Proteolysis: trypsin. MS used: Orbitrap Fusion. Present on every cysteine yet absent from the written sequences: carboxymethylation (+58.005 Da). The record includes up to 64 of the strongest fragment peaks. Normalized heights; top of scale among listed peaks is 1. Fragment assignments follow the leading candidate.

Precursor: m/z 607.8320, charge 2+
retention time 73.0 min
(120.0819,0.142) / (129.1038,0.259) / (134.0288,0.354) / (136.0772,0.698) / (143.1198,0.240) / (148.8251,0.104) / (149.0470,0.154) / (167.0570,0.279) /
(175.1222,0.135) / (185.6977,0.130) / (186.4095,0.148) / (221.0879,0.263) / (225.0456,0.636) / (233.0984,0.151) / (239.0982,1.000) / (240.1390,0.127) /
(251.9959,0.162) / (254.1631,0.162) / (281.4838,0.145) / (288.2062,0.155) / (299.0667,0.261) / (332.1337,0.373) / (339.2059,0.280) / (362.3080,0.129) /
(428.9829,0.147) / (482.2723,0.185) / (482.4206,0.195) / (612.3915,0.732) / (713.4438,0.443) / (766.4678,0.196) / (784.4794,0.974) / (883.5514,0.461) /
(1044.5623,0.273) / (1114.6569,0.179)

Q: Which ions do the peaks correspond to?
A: a2 143.1198; y1 175.1222; y2 288.2062; b3 332.1337; y5 612.3915; y6 713.4438; y7-H2O 766.4678; y7 784.4794; y8 883.5514; y9 1044.5623

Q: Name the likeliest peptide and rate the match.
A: GLCVATPVQLR [99%]

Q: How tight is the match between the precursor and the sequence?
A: The m/z should be 607.8317 in theory, so the error is +0.5 ppm.